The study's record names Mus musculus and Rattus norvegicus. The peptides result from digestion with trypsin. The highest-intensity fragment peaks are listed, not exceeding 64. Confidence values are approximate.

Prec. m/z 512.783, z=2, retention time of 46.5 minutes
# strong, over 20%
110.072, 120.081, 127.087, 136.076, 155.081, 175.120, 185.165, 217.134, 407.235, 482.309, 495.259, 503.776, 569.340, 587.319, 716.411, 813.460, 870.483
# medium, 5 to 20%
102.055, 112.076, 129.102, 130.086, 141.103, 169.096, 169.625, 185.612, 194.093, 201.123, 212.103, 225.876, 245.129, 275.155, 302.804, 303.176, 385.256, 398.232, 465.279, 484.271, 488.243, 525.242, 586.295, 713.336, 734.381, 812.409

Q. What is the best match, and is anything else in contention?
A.
1. GPGPFSPPLR | 99%

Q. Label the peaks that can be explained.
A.
y1: 175.12
y3: 385.26
y4: 482.31
y5: 569.34
y6: 716.41
y7: 813.46
y7++: 407.24
y8: 870.48
y9++: 484.27
b2: 155.08
b3: 212.10
y4-NH3: 465.28
y7-H2O++: 398.23
b3-H2O: 194.09
b6-H2O: 525.24
a2: 127.09
parent-H2O++: 503.78
internal PF-CO: 217.13
internal PF: 245.13
immonium F: 120.08

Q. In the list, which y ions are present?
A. y1, y3, y4, y5, y6, y7, y8 and y9.

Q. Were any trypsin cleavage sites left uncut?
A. It has none.